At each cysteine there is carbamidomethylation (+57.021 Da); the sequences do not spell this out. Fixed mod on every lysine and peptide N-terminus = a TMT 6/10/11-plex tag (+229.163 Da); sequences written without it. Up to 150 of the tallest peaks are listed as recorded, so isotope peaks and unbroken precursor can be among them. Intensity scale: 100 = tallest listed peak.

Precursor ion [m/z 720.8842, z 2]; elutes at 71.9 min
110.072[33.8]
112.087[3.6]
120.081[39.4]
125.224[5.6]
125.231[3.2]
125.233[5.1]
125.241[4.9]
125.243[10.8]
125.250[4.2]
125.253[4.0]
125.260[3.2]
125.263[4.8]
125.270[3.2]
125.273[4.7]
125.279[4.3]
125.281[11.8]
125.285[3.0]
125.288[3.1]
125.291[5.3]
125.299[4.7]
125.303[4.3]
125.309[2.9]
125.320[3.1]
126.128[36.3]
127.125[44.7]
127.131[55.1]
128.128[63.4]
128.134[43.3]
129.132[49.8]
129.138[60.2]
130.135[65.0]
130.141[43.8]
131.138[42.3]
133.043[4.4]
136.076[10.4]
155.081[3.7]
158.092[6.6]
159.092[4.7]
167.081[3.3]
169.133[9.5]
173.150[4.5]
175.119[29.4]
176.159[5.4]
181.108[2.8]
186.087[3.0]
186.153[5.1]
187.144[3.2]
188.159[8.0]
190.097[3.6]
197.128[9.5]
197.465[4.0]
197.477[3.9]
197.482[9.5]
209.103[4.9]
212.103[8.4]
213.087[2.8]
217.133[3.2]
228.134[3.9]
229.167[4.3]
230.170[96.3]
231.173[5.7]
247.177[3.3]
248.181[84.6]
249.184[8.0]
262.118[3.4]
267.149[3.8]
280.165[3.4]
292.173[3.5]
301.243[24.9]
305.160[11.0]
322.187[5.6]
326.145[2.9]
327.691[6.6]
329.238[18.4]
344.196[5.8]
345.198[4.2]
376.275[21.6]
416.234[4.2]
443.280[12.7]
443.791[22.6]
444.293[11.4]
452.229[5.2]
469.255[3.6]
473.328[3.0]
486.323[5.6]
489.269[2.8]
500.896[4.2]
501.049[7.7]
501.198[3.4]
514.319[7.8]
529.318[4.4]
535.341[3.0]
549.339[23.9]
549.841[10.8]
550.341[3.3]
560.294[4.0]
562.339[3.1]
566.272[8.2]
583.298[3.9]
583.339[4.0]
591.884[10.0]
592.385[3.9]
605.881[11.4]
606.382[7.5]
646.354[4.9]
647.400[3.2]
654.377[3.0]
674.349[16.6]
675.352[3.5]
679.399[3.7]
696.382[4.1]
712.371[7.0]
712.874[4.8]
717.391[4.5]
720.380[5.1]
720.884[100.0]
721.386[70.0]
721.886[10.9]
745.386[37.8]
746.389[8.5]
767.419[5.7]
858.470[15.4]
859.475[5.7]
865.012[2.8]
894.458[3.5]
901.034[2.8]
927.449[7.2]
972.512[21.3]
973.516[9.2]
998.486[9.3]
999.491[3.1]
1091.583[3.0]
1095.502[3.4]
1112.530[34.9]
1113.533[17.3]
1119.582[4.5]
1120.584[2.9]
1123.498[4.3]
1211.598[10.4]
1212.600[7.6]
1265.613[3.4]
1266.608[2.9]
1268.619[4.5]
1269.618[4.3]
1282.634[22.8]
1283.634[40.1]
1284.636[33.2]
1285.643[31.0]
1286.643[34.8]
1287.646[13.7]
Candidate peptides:
1. VNACALNFFR (99%)
PTMs: only the fixed ones
Molecular formula: C62[13C]4H102N17[15N]O16S
Mass error: -0.6 ppm
Explained intensity: 61%
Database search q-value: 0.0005
Source protein: NADH dehydrogenase [ubiquinone] 1 alpha subcomplex subunit 8 (NDUFA8, A0A8C5F933)
Position in protein: 63-72
Precursor neutral mass: 1439.754 Da
Identified fragments: 112.087 imm(R-17), 120.081 imm(F), 126.128 tag reporter, 127.125 tag reporter, 127.131 tag reporter, 128.128 tag reporter, 128.134 tag reporter, 129.132 tag reporter, 129.138 tag reporter, 130.135 tag reporter, 130.141 tag reporter, 131.138 tag reporter, 133.043 imm(C(cam)), 158.092 y1-17, 175.119 y1, 230.170 intact tag, 231.173 intact tag M+1, 301.243 a1, 305.160 y2-17, 322.187 y2, 329.238 b1, 443.280 b2, 452.229 y3-17, 469.255 y3, 486.323 a3, 514.319 b3, 566.272 y4-17, 583.298 y4, 646.354 a4, 674.349 b4, 675.352 b4 M+1, 696.382 y5, 712.371 precursor-17(2+), 712.874 precursor-17(2+) M+1, 717.391 a5, 720.884 precursor(2+), 721.386 precursor(2+) M+1, 721.886 precursor(2+) M+2, 745.386 b5, 746.389 b5 M+1, 767.419 y6, 858.470 b6, 859.475 b6 M+1, 927.449 y7, 972.512 b7, 973.516 b7 M+1, 998.486 y8, 999.491 y8 M+1, 1091.583 a8, 1095.502 y9-17, 1112.530 y9, 1113.533 y9 M+1, 1119.582 b8, 1120.584 b8 M+1

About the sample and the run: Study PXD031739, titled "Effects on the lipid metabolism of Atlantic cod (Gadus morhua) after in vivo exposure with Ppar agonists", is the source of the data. Source species: Gadus morhua. Experimental condition: material: liver. The peptides come from proteins digested with trypsin. Fragment spectra were generated by HCD and measured on Q Exactive.